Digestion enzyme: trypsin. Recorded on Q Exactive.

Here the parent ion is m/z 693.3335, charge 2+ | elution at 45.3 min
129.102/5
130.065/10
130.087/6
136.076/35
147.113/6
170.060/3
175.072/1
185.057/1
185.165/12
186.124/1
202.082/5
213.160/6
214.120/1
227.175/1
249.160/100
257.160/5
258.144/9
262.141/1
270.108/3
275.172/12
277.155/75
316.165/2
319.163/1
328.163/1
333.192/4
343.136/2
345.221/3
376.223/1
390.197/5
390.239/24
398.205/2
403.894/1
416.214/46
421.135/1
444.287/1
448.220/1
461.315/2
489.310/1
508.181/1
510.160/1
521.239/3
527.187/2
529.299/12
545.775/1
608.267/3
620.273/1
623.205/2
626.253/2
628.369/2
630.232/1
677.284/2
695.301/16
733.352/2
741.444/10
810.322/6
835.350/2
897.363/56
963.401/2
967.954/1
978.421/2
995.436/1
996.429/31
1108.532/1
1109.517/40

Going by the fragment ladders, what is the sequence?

Since the precursor at m/z 693.3335 has charge 2+, its neutral mass is 1384.652 Da.

Take water plus a proton (19.018) as the start and read the y series from the C-terminus:
y1 147.113: +128.095 = K
y2 275.172: +128.059 = Q
y3 390.197: +115.025 = D
y4 521.239: +131.042 = M
y5 608.267: +87.028 = S
y6 695.301: +87.034 = S
y7 810.322: +115.021 = tentatively D
y8 897.363: +87.041 = S
y9 996.429: +99.066 = V
y10 1109.517: +113.088 = L/I
From the final y ion to the whole peptide (MH+): 276.14 = a gap (could be L/I + Y, in either order)

The b series is read from the N-terminus and starts from a proton (1.007):
b2 277.155: +276.148 = a gap (could be L/I + Y, in either order)
b3 390.239: +113.084 = L/I
b4 489.310: +99.071 = V

These singly charged ions give only part of the sequence: (276.148 Da)LVS(115.021 Da)SSMDQK. Each L may be isoleucine.

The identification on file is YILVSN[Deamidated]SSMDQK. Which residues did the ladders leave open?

276.148 = YI (calculated 276.147)
115.021 = N[Deamidated] (calculated 115.027)
Its calculated mass is 1384.654 Da, and the precursor gives 1384.652.

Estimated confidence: almost certain
Fragment matches:
129.102: y1-H2O+
130.087: y1-NH3+
136.076: Imm-Y
147.113: y1+
175.072: SS internal
185.165: LV-CO internal
213.160: LV internal
227.175: IL internal
249.160: a2+
257.160: y2-H2O+
258.144: y2-NH3+
275.172: y2+
277.155: b2+
390.197: y3+
390.239: b3+
461.315: a4+
489.310: b4+
521.239: y4+
608.267: y5+
695.301: y6+
810.322: y7+
897.363: y8+
978.421: y9-H2O+
996.429: y9+
1109.517: y10+